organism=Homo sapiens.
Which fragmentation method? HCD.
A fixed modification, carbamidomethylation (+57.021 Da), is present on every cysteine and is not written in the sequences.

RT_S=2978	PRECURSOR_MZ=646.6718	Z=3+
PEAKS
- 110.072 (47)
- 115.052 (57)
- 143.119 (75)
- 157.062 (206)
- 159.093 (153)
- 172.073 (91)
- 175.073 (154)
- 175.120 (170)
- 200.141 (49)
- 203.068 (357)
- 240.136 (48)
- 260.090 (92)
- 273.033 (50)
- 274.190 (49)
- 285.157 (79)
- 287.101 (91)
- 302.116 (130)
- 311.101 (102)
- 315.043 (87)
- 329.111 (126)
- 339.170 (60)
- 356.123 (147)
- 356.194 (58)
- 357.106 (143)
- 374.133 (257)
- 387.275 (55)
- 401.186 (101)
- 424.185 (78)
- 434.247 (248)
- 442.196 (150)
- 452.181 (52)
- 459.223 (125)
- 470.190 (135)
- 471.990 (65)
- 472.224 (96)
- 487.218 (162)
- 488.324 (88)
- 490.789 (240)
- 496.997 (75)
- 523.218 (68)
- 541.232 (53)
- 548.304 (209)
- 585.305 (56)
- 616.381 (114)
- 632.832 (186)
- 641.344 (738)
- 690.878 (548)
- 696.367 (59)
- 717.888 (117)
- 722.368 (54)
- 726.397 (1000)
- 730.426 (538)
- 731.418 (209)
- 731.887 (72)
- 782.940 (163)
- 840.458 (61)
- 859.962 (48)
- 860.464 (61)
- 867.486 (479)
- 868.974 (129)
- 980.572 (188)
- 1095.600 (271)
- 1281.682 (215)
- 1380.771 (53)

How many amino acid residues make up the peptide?
Its length is 17 residues.

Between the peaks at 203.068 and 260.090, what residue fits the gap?
The difference is 57.022, which corresponds to glycine (G), residue mass 57.021.

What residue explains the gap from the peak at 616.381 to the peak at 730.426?
That is a gap of 114.045, so it matches asparagine (N) (residue mass 114.043).

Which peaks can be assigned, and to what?
y1	175.120
y2	274.190
y3	387.275
y4	488.324
y5	616.381
y6	730.426
y7	867.486
y7^2	434.247
y8	980.572
y8^2	490.789
y9	1095.600
y9^2	548.304
y10	1281.682
y10^2	641.344
y11^2	690.878
y12^2	726.397
y13^2	782.940
b2	203.068
b3	260.090
b4	374.133
b5	487.218
y10-NH3^2	632.832
y12-NH3^2	717.888
y15-NH3^2	859.962
b4-H2O	356.123
b4-NH3	357.106
b5-NH3	470.190
b6-NH3	541.232
a2	175.073
a5	459.223
internal-GN	172.073
internal-GNI	285.157
internal-DGN	287.101
internal-WD	302.116
internal-GNIA	356.194
internal-VWD	401.186
internal-AVWD	472.224
imm H	110.072
imm W	159.093
y15-NH3^2 iso1	860.464

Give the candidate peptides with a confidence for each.
SDGNIAVWDLHNQTLVR 99%

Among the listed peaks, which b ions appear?
b2, b3, b4 and b5.